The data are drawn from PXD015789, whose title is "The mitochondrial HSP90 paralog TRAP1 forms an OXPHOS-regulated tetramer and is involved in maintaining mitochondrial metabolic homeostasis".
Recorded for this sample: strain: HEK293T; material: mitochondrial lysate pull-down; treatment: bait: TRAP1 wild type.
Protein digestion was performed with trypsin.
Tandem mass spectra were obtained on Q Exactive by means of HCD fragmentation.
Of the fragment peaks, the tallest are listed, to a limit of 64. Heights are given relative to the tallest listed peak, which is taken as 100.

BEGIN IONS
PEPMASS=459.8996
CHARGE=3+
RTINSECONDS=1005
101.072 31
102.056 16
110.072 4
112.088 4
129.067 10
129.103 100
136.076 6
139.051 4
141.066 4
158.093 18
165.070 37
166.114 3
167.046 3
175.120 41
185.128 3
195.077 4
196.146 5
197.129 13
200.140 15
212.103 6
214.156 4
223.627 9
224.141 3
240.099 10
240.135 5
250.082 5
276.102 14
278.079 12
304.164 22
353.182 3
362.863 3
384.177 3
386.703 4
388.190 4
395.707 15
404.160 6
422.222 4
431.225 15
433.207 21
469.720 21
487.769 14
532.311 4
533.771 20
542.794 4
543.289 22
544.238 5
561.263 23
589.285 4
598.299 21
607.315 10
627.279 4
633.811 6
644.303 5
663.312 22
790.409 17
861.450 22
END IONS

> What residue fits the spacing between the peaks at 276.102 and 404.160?
The match is glutamine (Q): gap 128.058, residue mass 128.059.

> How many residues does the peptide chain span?
Number of residues: 11.

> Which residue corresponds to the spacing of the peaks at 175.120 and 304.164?
The gap comes to 129.044. The residue that fits is glutamate (E), residue mass 129.043.

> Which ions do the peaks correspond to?
175.120: y1, 304.164: y2, 433.207: y3, 561.263: y4, 790.409: y6, 395.707: y6++, 861.450: y7, 431.225: y7++, 487.769: y8++, 276.102: b2, 404.160: b3, 158.093: y1-NH3, 544.238: y4-NH3, 644.303: y5-H2O, 386.703: y6-H2O++, 422.222: y7-H2O++, 542.794: y9-H2O++, 543.289: y9-NH3++, 607.315: y10-NH3++, 212.103: b2-CH4SO, 101.072: immonium Q, 102.056: immonium E, 112.088: immonium R-NH3

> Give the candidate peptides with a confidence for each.
M(ox)QQLAKTQEER
Probability: 99%

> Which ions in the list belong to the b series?
b2 and b3.

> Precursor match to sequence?
Calculation gives m/z 459.8979, hence an error of +3.7 ppm.